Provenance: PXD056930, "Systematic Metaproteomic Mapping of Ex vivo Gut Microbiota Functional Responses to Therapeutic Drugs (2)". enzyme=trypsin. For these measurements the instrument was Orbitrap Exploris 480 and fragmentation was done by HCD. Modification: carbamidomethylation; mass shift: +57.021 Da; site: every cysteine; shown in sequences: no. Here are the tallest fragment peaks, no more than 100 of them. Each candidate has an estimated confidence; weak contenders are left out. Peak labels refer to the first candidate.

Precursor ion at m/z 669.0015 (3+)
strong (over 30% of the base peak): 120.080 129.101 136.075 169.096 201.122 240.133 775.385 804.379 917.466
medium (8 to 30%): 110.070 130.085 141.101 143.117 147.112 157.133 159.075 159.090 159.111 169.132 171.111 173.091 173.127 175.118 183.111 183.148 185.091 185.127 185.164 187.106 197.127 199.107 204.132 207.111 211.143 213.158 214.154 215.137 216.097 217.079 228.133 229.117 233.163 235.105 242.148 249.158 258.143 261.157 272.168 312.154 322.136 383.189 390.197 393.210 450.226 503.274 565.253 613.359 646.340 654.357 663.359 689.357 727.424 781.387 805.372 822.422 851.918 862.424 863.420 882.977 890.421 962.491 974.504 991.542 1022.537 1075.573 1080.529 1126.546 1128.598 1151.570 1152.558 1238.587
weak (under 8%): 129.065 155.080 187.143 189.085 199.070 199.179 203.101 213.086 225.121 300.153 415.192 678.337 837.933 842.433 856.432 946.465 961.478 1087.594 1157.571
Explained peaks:
mz,ion
175.12,y1 +R
450.23,y4 +STS
565.25,y5 +D
678.34,y6 +L
775.39,y7 +P
890.42,y8 +D
1157.57,y11 +PAV
229.12,b2 +DI
300.15,b3 +A
201.12,a2
136.08,immonium Y
Proposed peptide: DIASQGIYPAVDPLDSTSR
Match confidence: 0.99
Modified residues: none
Chemical formula: C86H137N23O32
Calculated monoisotopic mass: 2003.9800 Da
Error: +1.3 ppm
Explained intensity: 17%
Backbone bonds with an ion: 9 of 18
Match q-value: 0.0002
Observed mass: 2003.983 Da
Order not fixed by the main ion series: D1-I2, S4-Y8, P9-V11, S16-S18
Looks chimeric with: VSAYIDWINEK [z=2] - y1 147.11, b2 187.11, b3 258.14, y3 390.20, y5 689.36, y6 804.38, y7 917.47, y8 1080.53, y9 1151.57